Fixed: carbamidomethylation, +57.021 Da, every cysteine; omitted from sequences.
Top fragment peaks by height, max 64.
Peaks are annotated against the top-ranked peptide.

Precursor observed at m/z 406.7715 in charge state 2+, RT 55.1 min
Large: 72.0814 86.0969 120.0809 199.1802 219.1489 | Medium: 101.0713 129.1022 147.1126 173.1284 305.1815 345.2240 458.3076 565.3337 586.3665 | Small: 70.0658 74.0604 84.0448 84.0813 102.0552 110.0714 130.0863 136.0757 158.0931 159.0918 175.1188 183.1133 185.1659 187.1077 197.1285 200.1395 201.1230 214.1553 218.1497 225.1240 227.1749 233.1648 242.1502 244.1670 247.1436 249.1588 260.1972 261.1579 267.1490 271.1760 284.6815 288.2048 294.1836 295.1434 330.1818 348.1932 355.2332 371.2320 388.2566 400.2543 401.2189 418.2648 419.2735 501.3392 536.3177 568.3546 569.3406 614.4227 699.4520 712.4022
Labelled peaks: 175.1188: y1 +R; 288.2048: y2 +L; 345.2240: y3 +G; 458.3076: y4 +I; 586.3665: y5 +Q; 699.4520: y6 +L; 227.1749: b2 +LL; 355.2332: b3 +Q; 158.0931: y1-NH3; 271.1760: y2-NH3; 569.3406: y5-NH3; 199.1802: a2; 84.0448: Q-NH3 immonium; 86.0969: L/I immonium; 101.0713: Q immonium
Peptide candidates:
- LLQIGLR	0.99
PTMs: none; Chemical formula: C37H69N11O9; Share of listed intensity explained: 37%; Protein: Peptidoglycan-recognition protein (A0A7M7PV61); Taxon: Nasonia vitripennis
Further peaks fit a co-eluting peptide: VFFISAK (2+, m/z 406.24): 147.1126: y1; 218.1497: y2; 247.1436: b2; 305.1815: y3; 418.2648: y4; 565.3337: y5; 712.4022: y6

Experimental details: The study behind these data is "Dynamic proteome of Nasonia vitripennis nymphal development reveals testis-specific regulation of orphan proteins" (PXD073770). Sample: Nasonia vitripennis. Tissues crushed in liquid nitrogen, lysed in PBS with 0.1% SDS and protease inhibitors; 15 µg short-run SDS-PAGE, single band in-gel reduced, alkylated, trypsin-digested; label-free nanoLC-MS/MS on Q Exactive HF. enzyme=trypsin. Source instrument: Q Exactive HF.